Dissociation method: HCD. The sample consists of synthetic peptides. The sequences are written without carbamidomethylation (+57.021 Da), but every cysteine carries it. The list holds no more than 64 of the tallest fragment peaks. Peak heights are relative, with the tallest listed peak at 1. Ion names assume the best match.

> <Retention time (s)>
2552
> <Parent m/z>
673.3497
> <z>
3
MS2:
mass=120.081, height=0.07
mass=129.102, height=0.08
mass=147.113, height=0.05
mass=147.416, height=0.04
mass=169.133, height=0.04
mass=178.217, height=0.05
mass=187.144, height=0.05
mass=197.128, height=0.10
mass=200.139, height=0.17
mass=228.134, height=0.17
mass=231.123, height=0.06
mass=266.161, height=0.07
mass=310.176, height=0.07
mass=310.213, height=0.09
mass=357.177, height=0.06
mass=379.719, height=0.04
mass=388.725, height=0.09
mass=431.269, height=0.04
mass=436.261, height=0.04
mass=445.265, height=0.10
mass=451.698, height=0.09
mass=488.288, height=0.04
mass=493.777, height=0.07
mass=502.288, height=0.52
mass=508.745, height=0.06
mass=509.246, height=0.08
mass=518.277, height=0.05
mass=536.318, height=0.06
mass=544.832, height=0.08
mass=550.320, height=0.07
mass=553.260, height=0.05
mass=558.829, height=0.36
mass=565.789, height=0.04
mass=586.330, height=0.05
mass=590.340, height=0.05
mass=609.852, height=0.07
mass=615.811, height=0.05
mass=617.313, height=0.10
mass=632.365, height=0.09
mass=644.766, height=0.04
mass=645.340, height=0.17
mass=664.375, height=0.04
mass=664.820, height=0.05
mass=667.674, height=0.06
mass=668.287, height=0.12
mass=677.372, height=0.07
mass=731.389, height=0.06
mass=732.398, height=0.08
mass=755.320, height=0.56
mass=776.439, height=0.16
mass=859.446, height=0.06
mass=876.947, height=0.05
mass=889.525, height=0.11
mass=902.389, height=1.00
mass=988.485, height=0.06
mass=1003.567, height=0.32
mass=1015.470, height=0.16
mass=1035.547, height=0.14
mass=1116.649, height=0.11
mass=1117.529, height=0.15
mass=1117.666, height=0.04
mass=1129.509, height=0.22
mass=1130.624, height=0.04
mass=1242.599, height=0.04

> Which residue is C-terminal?
Lysine, K.

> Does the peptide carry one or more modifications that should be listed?
No reportable modification.

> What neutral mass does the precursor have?
2017.027 Da, where the mass equals 3 times (m/z − 1.00728).

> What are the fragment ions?
147.11: y1 +K | 310.18: y2 +Y | 553.26: y4 +QD | 668.29: y5 +D | 755.32: y6 +S | 902.39: y7 +F | 451.70: y7++ | 1015.47: y8 +I | 1129.51: y9 +N | 1242.60: y10 +L | 876.95: y15++ | 266.16: b2 +KH | 590.34: b5 +PQV | 677.37: b6 +S | 776.44: b7 +V | 388.73: b7++ | 889.53: b8 +L | 445.27: b8++ | 1003.57: b9 +N | 502.29: b9++ | 1116.65: b10 +I | 558.83: b10++ | 632.37: b11++ +F | 129.10: y1-H2O | 379.72: b7-H2O++ | 436.26: b8-H2O++ | 493.78: b9-NH3++ | 550.32: b10-NH3++ | 667.67: p-NH3+++ | 200.14: internal-QV-CO | 228.13: internal-QV | 488.29: internal-LNIF | 120.08: imm(F)

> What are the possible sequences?
1) KHPQVSVLNIFSDQDYK	0.99

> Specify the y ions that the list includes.
y1, y2, y4, y5, y6, y7, y8, y9, y10 and y15.

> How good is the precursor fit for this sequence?
Theory gives m/z 673.3496; the error is then +0.2 ppm.

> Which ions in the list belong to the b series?
b2, b5, b6, b7, b8, b9, b10 and b11.